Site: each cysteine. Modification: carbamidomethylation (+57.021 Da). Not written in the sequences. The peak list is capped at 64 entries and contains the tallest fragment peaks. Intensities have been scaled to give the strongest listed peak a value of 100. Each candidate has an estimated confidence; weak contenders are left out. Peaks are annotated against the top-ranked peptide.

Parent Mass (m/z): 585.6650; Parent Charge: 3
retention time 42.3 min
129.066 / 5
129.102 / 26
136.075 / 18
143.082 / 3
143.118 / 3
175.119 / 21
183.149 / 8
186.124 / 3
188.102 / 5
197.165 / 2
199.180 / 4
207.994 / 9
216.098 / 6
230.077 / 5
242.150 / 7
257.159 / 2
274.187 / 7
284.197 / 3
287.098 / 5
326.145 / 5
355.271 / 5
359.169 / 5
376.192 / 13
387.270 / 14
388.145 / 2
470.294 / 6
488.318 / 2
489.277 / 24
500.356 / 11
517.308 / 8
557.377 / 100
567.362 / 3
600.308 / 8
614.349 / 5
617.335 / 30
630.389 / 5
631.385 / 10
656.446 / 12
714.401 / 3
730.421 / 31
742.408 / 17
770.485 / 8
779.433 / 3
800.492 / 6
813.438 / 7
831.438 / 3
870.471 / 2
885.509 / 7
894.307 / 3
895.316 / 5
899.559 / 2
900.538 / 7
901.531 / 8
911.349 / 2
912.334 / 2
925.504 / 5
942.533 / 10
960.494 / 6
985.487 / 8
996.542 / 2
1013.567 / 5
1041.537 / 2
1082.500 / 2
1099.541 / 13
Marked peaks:
| m/z | ion |
|---|---|
| 129.066 | int(AG) |
| 175.119 | y1+ |
| 230.077 | int(DN) |
| 257.159 | y2-NH3+ |
| 274.187 | y2+ |
| 284.197 | int(GLL) |
| 287.098 | int(GDN) |
| 355.271 | b3+ |
| 387.270 | y3+ |
| 470.294 | b4+ |
| 500.356 | y4+ |
| 557.377 | y5+ |
| 614.349 | b6+ |
| 656.446 | y6+ |
| 742.408 | b7+ |
| 770.485 | y7+ |
| 813.438 | b8+ |
| 870.471 | b9+ |
| 885.509 | y8+ |
| 925.504 | y9-NH3+ |
| 942.533 | y9+ |
| 985.487 | b10+ |
| 996.542 | y10-NH3+ |
| 1013.567 | y10+ |
| 1082.500 | b11-NH3+ |
| 1099.541 | b11+ |
Top hit: KLLDSGQAGDNVGLLVR
Match confidence: almost certain
Next best: nothing close
Modified residues: none
Calculated monoisotopic mass: 1753.9686 Da
Precursor mass error: +2.6 ppm
Intensity explained: 50%
Bonds covered: 13 of 16
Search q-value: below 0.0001
Protein: Elongation factor Tu (tuf, A0A9R0NR97)
Further peaks fit a co-eluting peptide: NTDGSTDYGILQINSR (3+), giving b2+ 216.098, y3+ 376.192, b4+ 388.145, y4+ 489.277, y5+ 617.335, y6+ 730.421

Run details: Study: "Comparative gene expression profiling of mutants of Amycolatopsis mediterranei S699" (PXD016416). Species of origin: Amycolatopsis mediterranei S699. Sample conditions: material: cells. The protein sample was treated with trypsin for digestion. Measurements were performed with Q Exactive as the instrument.